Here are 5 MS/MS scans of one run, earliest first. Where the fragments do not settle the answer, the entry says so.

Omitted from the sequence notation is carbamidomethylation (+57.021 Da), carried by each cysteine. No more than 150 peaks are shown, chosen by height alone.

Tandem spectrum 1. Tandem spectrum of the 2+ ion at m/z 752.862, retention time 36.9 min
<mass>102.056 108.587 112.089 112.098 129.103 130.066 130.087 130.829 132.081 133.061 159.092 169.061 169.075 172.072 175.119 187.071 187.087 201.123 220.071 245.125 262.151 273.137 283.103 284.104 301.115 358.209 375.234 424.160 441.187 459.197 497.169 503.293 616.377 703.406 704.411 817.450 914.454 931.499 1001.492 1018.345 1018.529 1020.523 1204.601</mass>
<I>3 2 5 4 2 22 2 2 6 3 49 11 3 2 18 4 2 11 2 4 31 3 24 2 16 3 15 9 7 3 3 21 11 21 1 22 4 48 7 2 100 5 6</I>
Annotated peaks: 175.119 -> y1, 262.151 -> y2, 375.234 -> y3, 503.293 -> y4, 616.377 -> y5, 703.406 -> y6, 817.450 -> y7, 931.499 -> y8, 1018.529 -> y9, 1204.601 -> y10, 187.071 -> b2, 301.115 -> b3, 245.125 -> y2-NH3, 358.209 -> y3-NH3, 914.454 -> y8-NH3, 1001.492 -> y9-NH3, 169.061 -> b2-H2O, 283.103 -> b3-H2O, 102.056 -> a1, 172.072 -> int GN, 201.123 -> int SI, 159.092 -> immonium W, 284.104 -> b3-H2O+i, 704.411 -> y6+i
Likeliest peptide: EGNWSNNSIQISR (confidence 99%)
Monoisotopic mass: 1503.7066 Da
Explained intensity: 83%

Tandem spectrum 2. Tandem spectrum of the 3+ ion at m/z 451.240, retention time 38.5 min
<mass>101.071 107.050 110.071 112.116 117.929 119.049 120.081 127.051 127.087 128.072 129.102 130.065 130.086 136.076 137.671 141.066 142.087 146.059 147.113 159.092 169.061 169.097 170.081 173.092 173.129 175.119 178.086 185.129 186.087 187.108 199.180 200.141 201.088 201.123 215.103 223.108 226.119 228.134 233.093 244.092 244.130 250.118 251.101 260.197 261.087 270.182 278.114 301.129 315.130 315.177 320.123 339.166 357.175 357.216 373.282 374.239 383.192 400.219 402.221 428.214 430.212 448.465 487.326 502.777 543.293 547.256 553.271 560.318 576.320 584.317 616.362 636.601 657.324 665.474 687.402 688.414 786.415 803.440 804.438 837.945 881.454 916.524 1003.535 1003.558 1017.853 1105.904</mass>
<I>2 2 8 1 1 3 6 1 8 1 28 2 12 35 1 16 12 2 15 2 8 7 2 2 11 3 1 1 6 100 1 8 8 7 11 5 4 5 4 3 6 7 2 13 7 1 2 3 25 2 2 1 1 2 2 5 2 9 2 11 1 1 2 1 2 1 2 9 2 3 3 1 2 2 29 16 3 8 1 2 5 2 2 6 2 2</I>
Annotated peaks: 147.113 -> y1, 260.197 -> y2, 374.239 -> y3, 560.318 -> y4, 688.414 -> y5, 803.440 -> y6, 402.221 -> y6^2, 916.524 -> y7, 1003.558 -> y8, 186.087 -> b2, 129.102 -> y1-H2O, 130.086 -> y1-NH3, 357.216 -> y3-NH3, 543.293 -> y4-NH3, 786.415 -> y6-NH3, 169.061 -> b2-NH3, 136.076 -> immonium Y, 159.092 -> immonium W, 804.438 -> y6+i
Likeliest peptide: ANYSLDKWNIK (confidence 99%)
Monoisotopic mass: 1350.6932 Da
Explained intensity: 31%
Another precursor seems to contribute: DVAENILK [z=2] - 215.103 -> b2, 373.282 -> y3, 487.326 -> y4, 616.362 -> y5, 687.402 -> y6

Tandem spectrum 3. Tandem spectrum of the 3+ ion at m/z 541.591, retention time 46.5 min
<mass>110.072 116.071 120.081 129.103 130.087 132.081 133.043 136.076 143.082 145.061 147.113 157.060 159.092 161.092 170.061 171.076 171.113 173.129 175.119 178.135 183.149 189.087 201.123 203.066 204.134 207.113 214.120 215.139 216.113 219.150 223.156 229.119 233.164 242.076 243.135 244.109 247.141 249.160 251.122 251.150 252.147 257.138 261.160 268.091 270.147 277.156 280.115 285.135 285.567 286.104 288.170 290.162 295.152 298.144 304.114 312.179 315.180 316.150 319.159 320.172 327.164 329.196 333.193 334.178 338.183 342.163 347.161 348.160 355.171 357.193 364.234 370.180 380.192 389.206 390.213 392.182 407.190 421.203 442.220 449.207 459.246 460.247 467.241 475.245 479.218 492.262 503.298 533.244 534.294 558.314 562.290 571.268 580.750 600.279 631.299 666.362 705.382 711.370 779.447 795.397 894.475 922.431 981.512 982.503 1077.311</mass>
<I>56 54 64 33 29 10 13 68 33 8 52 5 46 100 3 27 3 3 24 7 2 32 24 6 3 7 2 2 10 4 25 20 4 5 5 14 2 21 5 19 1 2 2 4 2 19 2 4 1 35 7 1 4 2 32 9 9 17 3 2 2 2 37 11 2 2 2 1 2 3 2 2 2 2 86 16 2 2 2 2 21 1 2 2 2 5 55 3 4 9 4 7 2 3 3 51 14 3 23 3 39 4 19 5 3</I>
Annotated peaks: 175.119 -> y1, 312.179 -> y2, 459.246 -> y3, 558.314 -> y4, 705.382 -> y5, 922.431 -> y7, 251.150 -> b2, 338.183 -> b3, 600.279 -> b5, 295.152 -> y2-NH3, 442.220 -> y3-NH3, 320.172 -> b3-H2O, 467.241 -> b4-H2O, 342.163 -> b6-H2O^2, 223.156 -> a2, 110.072 -> immonium H, 120.081 -> immonium F, 133.043 -> immonium C(cam), 460.247 -> y3+i
Likeliest peptide: HISFDTGCFVFHR (confidence 99%)
Monoisotopic mass: 1621.7460 Da
Explained intensity: 19%
Another precursor seems to contribute: TSDLYLGWK [z=2] - 147.113 -> y1, 189.087 -> b2, 304.114 -> b3, 333.193 -> y2, 390.213 -> y3, 503.298 -> y4, 666.362 -> y5, 779.447 -> y6, 894.475 -> y7

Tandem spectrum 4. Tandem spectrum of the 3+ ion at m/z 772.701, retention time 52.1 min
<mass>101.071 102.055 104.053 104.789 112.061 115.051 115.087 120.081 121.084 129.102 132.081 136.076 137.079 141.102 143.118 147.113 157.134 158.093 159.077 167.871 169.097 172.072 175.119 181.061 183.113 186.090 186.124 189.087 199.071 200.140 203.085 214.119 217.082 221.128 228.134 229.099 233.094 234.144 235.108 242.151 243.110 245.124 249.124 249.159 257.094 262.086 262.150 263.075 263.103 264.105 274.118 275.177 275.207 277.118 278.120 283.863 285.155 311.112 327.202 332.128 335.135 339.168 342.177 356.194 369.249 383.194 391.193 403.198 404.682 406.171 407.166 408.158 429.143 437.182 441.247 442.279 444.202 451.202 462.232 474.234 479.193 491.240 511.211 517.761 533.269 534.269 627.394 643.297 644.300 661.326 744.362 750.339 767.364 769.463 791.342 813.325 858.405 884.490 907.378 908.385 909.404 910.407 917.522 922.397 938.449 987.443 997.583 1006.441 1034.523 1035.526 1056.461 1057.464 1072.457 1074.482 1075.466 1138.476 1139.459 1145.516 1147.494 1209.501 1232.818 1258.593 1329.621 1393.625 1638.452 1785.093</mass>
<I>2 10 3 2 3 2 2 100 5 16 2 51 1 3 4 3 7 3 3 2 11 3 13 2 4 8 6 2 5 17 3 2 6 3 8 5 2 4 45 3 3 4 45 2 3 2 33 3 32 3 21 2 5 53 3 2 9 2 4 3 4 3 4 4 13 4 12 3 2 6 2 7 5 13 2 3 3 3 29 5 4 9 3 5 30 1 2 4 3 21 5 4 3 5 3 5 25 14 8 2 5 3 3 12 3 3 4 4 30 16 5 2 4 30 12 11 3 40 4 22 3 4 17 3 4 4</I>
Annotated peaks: 147.113 -> y1, 234.144 -> y2, 909.404 -> y9, 1072.457 -> y10, 228.134 -> b2, 342.177 -> b3, 441.247 -> b4, 129.102 -> y1-H2O, 200.140 -> a2, 101.071 -> immonium Q, 102.055 -> immonium E, 104.053 -> immonium M, 136.076 -> immonium Y, 137.079 -> immonium Y+i, 910.407 -> y9+i
Likeliest peptide: NINVLVM[Oxidation]DTEVYSNTGGQMSK (confidence 85%)
Monoisotopic mass: 2315.0773 Da
Explained intensity: 12%
Another precursor seems to contribute: FEMAYNGIAIASENM[Oxidation]QAAESR [z=3] - 175.119 -> y1, 262.150 -> y2, 277.118 -> b2, 391.193 -> y3, 408.158 -> b3, 462.232 -> y4, 479.193 -> b4, 533.269 -> y5, 661.326 -> y6, 813.325 -> b7, 922.397 -> y8, 1138.476 -> y10

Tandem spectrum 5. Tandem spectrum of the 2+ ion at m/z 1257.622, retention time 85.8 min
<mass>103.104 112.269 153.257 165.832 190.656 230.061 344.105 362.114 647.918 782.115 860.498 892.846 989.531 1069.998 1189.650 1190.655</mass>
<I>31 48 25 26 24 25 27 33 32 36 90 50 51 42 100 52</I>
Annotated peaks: 860.498 -> y7, 989.531 -> y8, 1189.650 -> y10, 362.114 -> b3, 344.105 -> b3-H2O, 1190.655 -> y10+i
Likeliest peptide: CNSIDFGDFGLVSLEPFLLTNR (confidence 60%)

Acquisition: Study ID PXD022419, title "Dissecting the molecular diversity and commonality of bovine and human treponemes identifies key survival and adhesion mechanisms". Experimental condition: organism: Treponema pedis; material: cell pellet. Proteins were cut into peptides with trypsin. The mass spectrometer was Q Exactive.